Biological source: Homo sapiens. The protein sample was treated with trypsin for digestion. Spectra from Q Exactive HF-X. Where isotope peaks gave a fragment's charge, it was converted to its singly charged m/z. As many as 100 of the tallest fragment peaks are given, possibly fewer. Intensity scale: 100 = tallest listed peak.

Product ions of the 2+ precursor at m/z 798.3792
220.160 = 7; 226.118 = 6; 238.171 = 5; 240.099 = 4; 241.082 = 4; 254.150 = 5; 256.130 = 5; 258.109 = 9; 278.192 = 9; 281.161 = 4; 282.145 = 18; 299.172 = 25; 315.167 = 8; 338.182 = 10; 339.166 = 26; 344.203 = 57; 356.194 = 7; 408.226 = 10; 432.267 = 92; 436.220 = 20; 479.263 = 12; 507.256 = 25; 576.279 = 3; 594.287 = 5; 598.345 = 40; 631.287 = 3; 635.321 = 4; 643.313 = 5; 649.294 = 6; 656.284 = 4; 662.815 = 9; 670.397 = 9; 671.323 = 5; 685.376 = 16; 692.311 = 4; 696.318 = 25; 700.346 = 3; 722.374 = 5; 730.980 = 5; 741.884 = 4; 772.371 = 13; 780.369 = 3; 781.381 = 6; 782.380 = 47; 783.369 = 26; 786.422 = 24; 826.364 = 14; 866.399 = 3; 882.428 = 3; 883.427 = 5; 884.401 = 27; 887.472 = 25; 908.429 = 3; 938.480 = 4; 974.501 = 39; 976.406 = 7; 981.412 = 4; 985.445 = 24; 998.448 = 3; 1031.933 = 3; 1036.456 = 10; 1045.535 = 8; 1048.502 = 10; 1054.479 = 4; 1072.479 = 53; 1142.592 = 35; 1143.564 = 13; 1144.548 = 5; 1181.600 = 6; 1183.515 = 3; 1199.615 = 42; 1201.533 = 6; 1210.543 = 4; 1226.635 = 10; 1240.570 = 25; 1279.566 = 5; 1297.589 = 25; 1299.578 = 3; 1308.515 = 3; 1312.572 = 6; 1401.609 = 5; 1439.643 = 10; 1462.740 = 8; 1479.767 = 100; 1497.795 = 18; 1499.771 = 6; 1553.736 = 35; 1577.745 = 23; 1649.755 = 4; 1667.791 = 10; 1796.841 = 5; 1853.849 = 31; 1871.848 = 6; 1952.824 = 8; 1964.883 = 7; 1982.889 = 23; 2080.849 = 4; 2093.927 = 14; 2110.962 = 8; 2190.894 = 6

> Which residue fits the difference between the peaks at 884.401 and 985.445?
The two peaks differ by 101.044; this matches threonine (T), residue mass 101.048.

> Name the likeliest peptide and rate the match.
QGLGPASTTSPS(+79.97)PGPR(+6.02) - 99%

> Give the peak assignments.
m/z 278.192: y2
m/z 432.267: y4
m/z 696.318: y6
m/z 884.401: y8
m/z 985.445: y9
m/z 1072.479: y10
m/z 1240.570: y12
m/z 1297.589: y13
m/z 649.294: y13^2
m/z 299.172: b3
m/z 356.194: b4
m/z 598.345: y6-H3PO4
m/z 685.376: y7-H3PO4
m/z 786.422: y8-H3PO4
m/z 887.472: y9-H3PO4
m/z 974.501: y10-H3PO4
m/z 1045.535: y11-H3PO4
m/z 1142.592: y12-H3PO4
m/z 1199.615: y13-H3PO4
m/z 281.161: b3-H2O
m/z 282.145: b3-NH3
m/z 338.182: b4-H2O
m/z 339.166: b4-NH3
m/z 436.220: b5-NH3
m/z 507.256: b6-NH3
m/z 594.287: b7-NH3
m/z 882.428: b10-H2O
m/z 226.118: internal-GPA
m/z 256.130: internal-PAS

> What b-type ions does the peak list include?
b3 and b4.

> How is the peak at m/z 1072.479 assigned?
The ion observed at m/z 1072.479 is y10. It represents the last 10 residues (STTSPSPGPR), charge 1+.